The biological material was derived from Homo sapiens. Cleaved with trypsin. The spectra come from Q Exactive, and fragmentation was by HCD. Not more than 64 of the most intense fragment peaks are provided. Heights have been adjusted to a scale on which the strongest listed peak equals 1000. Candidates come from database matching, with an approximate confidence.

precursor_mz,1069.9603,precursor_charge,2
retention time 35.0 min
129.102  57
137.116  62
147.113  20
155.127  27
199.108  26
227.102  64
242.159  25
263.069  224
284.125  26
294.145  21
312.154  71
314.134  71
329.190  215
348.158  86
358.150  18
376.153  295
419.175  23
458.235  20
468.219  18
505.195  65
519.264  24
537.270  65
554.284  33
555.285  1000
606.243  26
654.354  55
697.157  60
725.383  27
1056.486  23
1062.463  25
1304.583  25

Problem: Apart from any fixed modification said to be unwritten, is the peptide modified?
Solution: Yes, modified as follows: oxidation on M1 and a heavy SILAC label on K19.

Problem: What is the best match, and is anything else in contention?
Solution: M[Oxidation]DIETNDTFSDEAVPESSK[Label:13C(6)15N(2)], near certain

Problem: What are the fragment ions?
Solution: 137.116 y1-H2O, 155.127 y1, 199.108 internal PE-CO, 227.102 internal PE, 242.159 y2, 263.069 b2, 312.154 b3-CH4SO, 314.134 internal PES, 329.190 y3, 348.158 a3, 376.153 b3, 458.235 y4, 505.195 b4, 537.270 y5-H2O, 555.285 y5, 606.243 b5, 654.354 y6, 1056.486 y10

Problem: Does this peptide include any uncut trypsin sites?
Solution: There are none.

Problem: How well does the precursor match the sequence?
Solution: The calculated value is m/z 1069.9617, and the resulting error is -1.3 ppm.